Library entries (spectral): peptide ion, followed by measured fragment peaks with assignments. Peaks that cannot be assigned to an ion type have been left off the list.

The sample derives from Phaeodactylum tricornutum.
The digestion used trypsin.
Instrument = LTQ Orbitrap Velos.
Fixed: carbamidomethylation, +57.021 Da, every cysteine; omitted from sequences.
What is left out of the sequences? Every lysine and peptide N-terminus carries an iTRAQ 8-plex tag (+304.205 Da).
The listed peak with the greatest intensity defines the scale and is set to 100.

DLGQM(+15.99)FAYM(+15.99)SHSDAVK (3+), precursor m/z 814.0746
110.071 25 H immonium
136.076 17 Y immonium
305.209 13 cleaved tag
420.236 54 b1
451.316 38 y1
480.773 19 y6++
524.293 10 y7++
533.319 16 b2
550.383 16 y2
621.420 22 y3
718.396 23 b4
736.450 21 y4
792.741 100 precursor-CH4SO+++
823.479 49 y5
865.440 13 b5
960.538 11 y6
1047.570 13 y7
1083.540 20 b7
1246.596 9 b8
Chance of being right: 0.99

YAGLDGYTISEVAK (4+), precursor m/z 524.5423
102.055 12 E immonium
136.076 50 Y immonium
143.118 7 internal GL-CO
171.113 7 internal GL
217.082 10 internal SE
261.678 12 y2++
286.140 6 internal GLD
305.209 19 cleaved tag
311.214 6 y3++
437.167 7 internal DGYT
451.314 93 y1
468.271 51 b1
522.350 100 y2
539.309 25 b2
596.330 80 b3
621.419 29 y3
709.413 12 b4
750.458 11 y4
824.442 7 b5
837.495 32 y5
881.462 21 b6
950.580 7 y6
1044.527 19 b7
1127.563 13 b8-H2O
1145.571 11 b8
Chance of being right: 0.99

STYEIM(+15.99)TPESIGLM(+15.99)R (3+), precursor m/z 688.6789
136.076 24 Y immonium
175.119 12 y1
199.107 9 internal TP
305.210 11 cleaved tag
392.240 6 b1
428.262 8 y4-CH4SO
459.738 20 y8++
492.259 16 y4
493.290 14 b2
541.348 6 y5-CH4SO
628.374 18 y6-CH4SO
656.352 26 b3
692.378 22 y6
757.404 19 a4
785.395 100 b4
821.420 11 y7
854.473 62 y8-CH4SO
880.463 9 b5-H2O
898.479 41 b5
918.471 56 y8
955.521 18 y9-CH4SO
1019.521 18 y9
1045.510 10 b6
1102.554 9 y10-CH4SO
1146.559 7 b7
Chance of being right: 0.99